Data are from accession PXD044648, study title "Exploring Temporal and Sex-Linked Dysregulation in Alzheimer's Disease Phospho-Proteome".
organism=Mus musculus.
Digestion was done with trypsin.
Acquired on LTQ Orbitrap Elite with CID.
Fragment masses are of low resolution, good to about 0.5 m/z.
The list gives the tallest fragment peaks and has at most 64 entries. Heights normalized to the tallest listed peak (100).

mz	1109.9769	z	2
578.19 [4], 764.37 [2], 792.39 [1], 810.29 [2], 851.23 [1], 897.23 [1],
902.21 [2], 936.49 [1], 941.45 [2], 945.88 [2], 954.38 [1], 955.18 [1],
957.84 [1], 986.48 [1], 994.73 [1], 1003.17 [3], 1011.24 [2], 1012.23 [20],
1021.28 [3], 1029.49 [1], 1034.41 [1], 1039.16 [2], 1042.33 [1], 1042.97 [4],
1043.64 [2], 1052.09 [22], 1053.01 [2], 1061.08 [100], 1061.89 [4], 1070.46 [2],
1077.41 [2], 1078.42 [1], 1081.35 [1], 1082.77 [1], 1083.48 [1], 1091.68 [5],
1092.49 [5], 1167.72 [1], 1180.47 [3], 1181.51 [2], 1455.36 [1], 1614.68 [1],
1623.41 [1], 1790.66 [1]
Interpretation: TESVTSGPLS[Phospho]PEGSPSKS[Phospho]PSK
Reliability: 0.60
Other contenders: TESVTSGPLS[Phospho]PEGSPS[Phospho]KSPSK, probability 0.10; TESVTSGPLS[Phospho]PEGSPSKSPS[Phospho]K, probability 0.10; TESVTS[Phospho]GPLSPEGSPSKS[Phospho]PSK, probability 0.10; other, probability 0.10
Protein match: Beta-adducin (Add2, Q9QYB8); Position in protein: 683-703; Observed mass: 2217.939 Da
Annotation (best match): 1061.08: parent-98^2+, 1021.28: b10-18, 1180.47: y11, 941.45: b10-98, 810.29: y7, 1181.51: y11 M+1, 1790.66: b18-98